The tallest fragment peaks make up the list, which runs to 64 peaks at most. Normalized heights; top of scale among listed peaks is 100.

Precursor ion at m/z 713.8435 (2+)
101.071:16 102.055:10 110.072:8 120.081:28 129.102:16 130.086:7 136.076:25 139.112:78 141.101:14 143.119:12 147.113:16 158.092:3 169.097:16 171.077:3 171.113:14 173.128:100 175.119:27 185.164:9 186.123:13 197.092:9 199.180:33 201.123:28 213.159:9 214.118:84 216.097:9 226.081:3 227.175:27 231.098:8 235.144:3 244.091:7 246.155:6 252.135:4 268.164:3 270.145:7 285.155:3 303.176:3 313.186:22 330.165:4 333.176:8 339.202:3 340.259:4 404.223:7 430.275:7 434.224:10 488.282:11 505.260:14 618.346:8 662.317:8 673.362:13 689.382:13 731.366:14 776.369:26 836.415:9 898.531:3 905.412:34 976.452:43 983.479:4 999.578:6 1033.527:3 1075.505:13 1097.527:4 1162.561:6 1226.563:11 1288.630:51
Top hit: TVENFM(ox)ALATGEK
Estimated probability: 90%
PTMs: oxidation on M6
Precursor mass error: -6.0 ppm
Intensity explained: 32%
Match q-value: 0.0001
Neutral mass: 1425.672 Da
Order not fixed by the main ion series: T1-V2, G11-E12
Ions assigned: 102.055 = immonium E | 120.081 = immonium F | 129.102 = y_1-H2O | 130.086 = y_1-NH3 | 147.113 = y_1 | 173.128 = a_2 | 201.123 = b_2 | 330.165 = b_3 | 333.176 = y_3 | 434.224 = y_4 | 505.260 = y_5 | 618.346 = y_6 | 689.382 = y_7 | 836.415 = y_8 | 905.412 = b_8-NH3 | 983.479 = y_9 | 1033.527 = y_10-CH4SO | 1097.527 = y_10 | 1226.563 = y_11

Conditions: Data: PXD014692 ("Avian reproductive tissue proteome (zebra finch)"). Organism: Taeniopygia guttata. Proteolytic enzyme: trypsin. Tandem mass spectra were obtained on Q Exactive by means of HCD fragmentation.